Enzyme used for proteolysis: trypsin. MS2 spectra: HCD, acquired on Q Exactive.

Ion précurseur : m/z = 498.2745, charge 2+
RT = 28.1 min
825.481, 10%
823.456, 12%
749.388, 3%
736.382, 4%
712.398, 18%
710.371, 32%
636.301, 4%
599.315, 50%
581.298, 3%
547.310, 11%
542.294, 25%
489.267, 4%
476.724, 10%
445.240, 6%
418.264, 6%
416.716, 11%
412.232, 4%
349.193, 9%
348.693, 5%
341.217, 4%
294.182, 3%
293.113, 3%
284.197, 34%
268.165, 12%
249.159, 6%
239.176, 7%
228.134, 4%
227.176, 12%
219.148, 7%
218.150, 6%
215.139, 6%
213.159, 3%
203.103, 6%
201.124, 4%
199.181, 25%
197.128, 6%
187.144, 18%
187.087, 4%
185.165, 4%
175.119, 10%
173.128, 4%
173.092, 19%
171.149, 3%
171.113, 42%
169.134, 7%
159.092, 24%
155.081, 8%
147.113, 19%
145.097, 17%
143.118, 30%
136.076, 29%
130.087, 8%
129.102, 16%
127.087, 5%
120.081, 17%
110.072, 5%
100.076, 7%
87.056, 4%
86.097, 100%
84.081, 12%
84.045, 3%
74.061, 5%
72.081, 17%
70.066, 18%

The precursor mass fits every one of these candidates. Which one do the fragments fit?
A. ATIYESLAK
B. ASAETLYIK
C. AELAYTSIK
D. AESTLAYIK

Candidate A: ATIYESLAK.

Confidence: 0.99
Fragment matches:
74.061: imm. T
84.045: imm. E-H2O
84.081: imm. K-NH3
86.097: imm. L/I
129.102: y1-H2O
130.087: y1-NH3
136.076: imm. Y
145.097: a2
147.113: y1
155.081: b2-H2O
173.092: b2
201.124: y2-NH3
218.150: y2
268.165: b3-H2O
412.232: y7 2+
418.264: y4
489.267: precursor-H2O 2+
547.310: y5
710.371: y6
823.456: y7
Looks chimeric with: AVLLGPPGSGK (2+, m/z 498.30): b2 171.113, b3 284.197, y5 445.240, y6 542.294, y7 599.315, y8 712.398, y9 825.481